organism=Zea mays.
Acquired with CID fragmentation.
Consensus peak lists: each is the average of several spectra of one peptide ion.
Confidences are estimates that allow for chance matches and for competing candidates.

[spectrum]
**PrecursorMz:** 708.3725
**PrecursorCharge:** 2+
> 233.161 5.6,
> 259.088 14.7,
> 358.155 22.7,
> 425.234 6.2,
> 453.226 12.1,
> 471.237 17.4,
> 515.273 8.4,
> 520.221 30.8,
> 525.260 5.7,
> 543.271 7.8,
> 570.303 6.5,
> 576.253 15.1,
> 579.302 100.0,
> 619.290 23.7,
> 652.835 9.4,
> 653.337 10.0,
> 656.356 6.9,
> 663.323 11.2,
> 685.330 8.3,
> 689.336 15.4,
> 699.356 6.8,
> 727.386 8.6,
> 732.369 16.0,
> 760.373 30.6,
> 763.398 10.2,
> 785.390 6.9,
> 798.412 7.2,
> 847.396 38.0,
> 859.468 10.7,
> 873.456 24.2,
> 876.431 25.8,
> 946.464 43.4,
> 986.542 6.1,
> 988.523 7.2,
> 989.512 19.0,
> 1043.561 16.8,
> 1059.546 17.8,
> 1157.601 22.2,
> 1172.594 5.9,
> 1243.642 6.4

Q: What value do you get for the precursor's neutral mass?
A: 1414.730 Da, calculated as (m/z − 1.00728) × 2.

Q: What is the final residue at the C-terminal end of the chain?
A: Lysine [K].

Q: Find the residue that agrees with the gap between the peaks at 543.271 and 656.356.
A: Delta = 113.085; match: leucine or isoleucine (L/I) (residue mass 113.084).

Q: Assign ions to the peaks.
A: 576.253 [y5], 689.336 [y6 +I], 760.373 [y7 +A], 873.456 [y8 +L], 986.542 [y9 +L], 1043.561 [y10 +G], 1172.594 [y11 +E], 1243.642 [y12 +A], 543.271 [b6], 656.356 [b7 +L], 727.386 [b8 +A], 525.260 [b6-H2O], 515.273 [a6], 699.356 [precursor-H2O++]

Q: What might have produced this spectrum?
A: TAAEGLLAIAQDDK
ID confidence: very strong, 99%